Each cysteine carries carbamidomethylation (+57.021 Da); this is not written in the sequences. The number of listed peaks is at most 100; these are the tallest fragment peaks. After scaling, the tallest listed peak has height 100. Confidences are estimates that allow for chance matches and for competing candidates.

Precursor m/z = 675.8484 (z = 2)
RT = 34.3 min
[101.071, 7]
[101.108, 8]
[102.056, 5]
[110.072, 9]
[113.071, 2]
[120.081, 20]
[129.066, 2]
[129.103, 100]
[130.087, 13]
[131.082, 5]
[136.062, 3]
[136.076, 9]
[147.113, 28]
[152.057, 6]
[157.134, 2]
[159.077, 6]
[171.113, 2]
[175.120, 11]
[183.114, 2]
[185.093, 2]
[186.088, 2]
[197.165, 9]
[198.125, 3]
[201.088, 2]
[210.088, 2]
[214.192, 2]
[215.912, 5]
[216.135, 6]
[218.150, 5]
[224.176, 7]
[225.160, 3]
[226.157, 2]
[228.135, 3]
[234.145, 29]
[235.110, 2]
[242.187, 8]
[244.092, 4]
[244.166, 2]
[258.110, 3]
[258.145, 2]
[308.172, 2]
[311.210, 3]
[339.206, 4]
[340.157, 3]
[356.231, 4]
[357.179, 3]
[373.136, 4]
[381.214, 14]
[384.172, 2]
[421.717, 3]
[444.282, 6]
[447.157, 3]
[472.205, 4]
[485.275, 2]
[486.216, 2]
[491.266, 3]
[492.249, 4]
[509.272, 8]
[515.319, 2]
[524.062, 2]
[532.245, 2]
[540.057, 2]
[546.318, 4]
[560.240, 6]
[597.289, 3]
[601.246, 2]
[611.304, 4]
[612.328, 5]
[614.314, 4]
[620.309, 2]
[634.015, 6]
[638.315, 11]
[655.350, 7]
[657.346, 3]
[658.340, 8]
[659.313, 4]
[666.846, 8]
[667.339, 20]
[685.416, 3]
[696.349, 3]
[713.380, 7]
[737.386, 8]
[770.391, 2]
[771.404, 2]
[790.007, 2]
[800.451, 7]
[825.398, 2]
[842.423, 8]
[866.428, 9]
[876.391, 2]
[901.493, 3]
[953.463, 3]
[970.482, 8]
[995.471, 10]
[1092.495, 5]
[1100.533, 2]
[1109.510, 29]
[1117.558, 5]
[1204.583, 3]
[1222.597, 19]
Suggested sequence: KLNEEVEQFSK
Certainty: 99%
Close rivals: -
Modifications: none
Elemental formula: C59H95N15O21
Calculated mass: 1349.6827 Da
Matched intensity: 70%
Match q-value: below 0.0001
Order not shown by the fragments: none
Assigned peaks: 147.113 [y1] | 234.145 [y2] | 381.214 [y3] | 509.272 [y4] | 638.315 [y5] | 737.386 [y6] | 866.428 [y7] | 995.471 [y8] | 1109.510 [y9] | 1222.597 [y10] | 242.187 [b2] | 356.231 [b3] | 485.275 [b4] | 614.314 [b5] | 713.380 [b6] | 842.423 [b7] | 421.717 [b7^2] | 970.482 [b8] | 1117.558 [b9] | 1204.583 [b10] | 129.103 [y1-18] | 130.087 [y1-17] | 216.135 [y2-18] | 491.266 [y4-18] | 492.249 [y4-17] | 620.309 [y5-18] | 1092.495 [y9-17] | 224.176 [b2-18] | 225.160 [b2-17] | 339.206 [b3-17] | 597.289 [b5-17] | 696.349 [b6-17] | 825.398 [b7-17] | 953.463 [b8-17] | 1100.533 [b9-17] | 101.108 [a1] | 214.192 [a2] | 666.846 [parent-18^2] | 667.339 [parent-17^2] | 228.135 [internal LN] | 235.110 [internal FS] | 244.092 [internal NE] | 258.110 [internal EQ] | 357.179 [internal LNE] | 373.136 [internal NEE] | 472.205 [internal NEEV] | 101.071 [Q immonium] | 102.056 [E immonium] | 120.081 [F immonium]

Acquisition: The sample was prepared from Ectocarpus siliculosus. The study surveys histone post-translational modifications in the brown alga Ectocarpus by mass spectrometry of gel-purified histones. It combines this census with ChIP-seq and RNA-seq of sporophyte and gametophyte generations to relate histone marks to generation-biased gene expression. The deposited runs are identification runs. Conditions of this sample: strain: Ec32; material: histones from isolated nuclei; extract: acid-extracted histones, SDS-PAGE gel band, protease digest. The proteins were cleaved with trypsin. MS instrument: Q Exactive HF-X | fragmentation: HCD.